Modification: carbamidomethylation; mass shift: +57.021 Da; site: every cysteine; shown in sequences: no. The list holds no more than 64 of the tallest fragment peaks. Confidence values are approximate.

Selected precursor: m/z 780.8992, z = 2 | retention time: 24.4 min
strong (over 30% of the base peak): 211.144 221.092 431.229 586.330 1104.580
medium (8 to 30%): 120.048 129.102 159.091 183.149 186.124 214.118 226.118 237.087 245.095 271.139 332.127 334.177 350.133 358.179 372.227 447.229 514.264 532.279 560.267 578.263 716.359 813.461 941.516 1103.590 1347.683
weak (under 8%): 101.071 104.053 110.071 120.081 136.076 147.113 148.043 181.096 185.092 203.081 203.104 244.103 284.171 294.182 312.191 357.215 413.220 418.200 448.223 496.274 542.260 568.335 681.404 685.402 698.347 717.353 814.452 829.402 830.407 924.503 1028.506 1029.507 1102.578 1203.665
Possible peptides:
- NVGWYQQVPGSGLR (confidence 99%)
PTMs: none; Theoretical neutral mass: 1559.7845 Da; Intensity explained: 22%; Cleavages seen: 7 of 13; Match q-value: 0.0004; Precursor neutral mass: 1559.784 Da; Termini: one end was not made by the enzyme; Order taken from the database: N1-V2, P9-R14
Peaks accounted for: 101.071: immonium Q, 136.076: immonium Y, 159.091: immonium W, 186.124: a_2, 214.118: b_2, 271.139: b_3, 586.330: y_6, 685.402: y_7, 813.461: y_8, 941.516: y_9, 1104.580: y_10, 1347.683: y_12

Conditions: Digestion of the proteins employed trypsin. Run on Orbitrap Exploris 480.